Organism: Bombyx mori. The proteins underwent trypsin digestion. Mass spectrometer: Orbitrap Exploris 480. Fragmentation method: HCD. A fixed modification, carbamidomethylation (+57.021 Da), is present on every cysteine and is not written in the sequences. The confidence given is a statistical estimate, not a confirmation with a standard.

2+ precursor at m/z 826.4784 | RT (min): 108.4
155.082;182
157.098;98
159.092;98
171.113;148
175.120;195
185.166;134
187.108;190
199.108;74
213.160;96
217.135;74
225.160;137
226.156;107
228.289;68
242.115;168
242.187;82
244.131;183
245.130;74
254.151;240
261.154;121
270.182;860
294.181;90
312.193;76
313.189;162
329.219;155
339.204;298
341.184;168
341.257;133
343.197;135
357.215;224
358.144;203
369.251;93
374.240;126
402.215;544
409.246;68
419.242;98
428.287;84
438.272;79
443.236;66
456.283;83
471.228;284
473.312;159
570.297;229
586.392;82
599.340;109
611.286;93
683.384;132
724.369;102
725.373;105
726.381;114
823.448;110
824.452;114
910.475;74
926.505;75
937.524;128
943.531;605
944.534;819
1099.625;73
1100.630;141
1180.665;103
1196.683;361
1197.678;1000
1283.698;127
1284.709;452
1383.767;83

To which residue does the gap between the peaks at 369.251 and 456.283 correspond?
The two peaks differ by 87.032; this matches serine (S), residue mass 87.032.

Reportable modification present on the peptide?
The answer is no.

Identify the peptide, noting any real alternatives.
VGIVSPGVPMEIVLNK
P(correct): 0.99
Not ruled out: nothing close

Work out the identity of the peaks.
  157.098 b2
  242.115 internal-SPG
  242.187 a3
  244.131 y2-NH3
  254.151 internal-PGV
  261.154 y2
  270.182 b3
  341.184 internal-VSPG
  341.257 a4
  357.215 y3-NH3
  358.144 internal-PME
  369.251 b4
  374.240 y3
  428.287 a5
  438.272 b5-H2O
  456.283 b5
  471.228 internal-PMEI
  473.312 y4
  570.297 internal-PMEIV
  586.392 y5
  611.286 internal-PGVPME
  683.384 y13-NH3 2+
  926.505 y8-NH3
  937.524 b10
  943.531 y8
  1099.625 y10
  1196.683 y11
  1283.698 y12

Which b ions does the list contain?
b2, b3, b4, b5 and b10.